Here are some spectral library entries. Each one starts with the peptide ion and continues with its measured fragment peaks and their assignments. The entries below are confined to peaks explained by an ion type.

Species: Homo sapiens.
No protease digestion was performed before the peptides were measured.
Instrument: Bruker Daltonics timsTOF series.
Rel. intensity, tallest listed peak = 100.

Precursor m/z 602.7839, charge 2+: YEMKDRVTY
(265.11, 3) [a2],
(293.11, 5) [b2],
(512.75, 2) [y8-NH3++],
(531.27, 1) [int MKDR],
(538.29, 6) [y4],
(653.32, 14) [y5],
(764.38, 1) [y6-NH3],
(781.41, 27) [y6],
(823.37, 3) [b6],
(894.43, 4) [y7-H2O],
(912.45, 56) [y7],
(922.42, 2) [b7],
(995.49, 3) [a8],
(1005.49, 5) [b8-H2O],
(1023.48, 17) [b8],
(1041.49, 20) [y8],
(1204.56, 100) [prec]
Probability correct: 99%

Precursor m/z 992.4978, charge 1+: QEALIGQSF
(253.12, 4) [y2],
(258.10, 5) [b2],
(301.15, 7) [a3],
(329.14, 18) [b3],
(414.23, 18) [a4],
(420.18, 13) [y4-H2O],
(421.16, 7) [y4-NH3],
(424.21, 16) [b4-H2O],
(425.20, 48) [b4-NH3],
(438.19, 5) [y4],
(442.23, 100) [b4],
(527.31, 14) [a5],
(533.26, 10) [y5-H2O],
(537.30, 17) [b5-H2O],
(538.29, 29) [b5-NH3],
(551.28, 32) [y5],
(555.31, 60) [b5],
(584.33, 3) [a6],
(594.33, 6) [b6-H2O],
(595.31, 11) [b6-NH3],
(612.34, 21) [b6],
(646.33, 7) [y6-H2O],
(664.37, 9) [y6],
(717.37, 5) [y7-H2O],
(722.38, 12) [b7-H2O],
(723.37, 6) [b7-NH3],
(735.40, 7) [y7],
(740.39, 21) [b7],
(809.39, 14) [b8-H2O],
(827.41, 17) [b8],
(974.49, 53) [prec-H2O]
Probability correct: 99%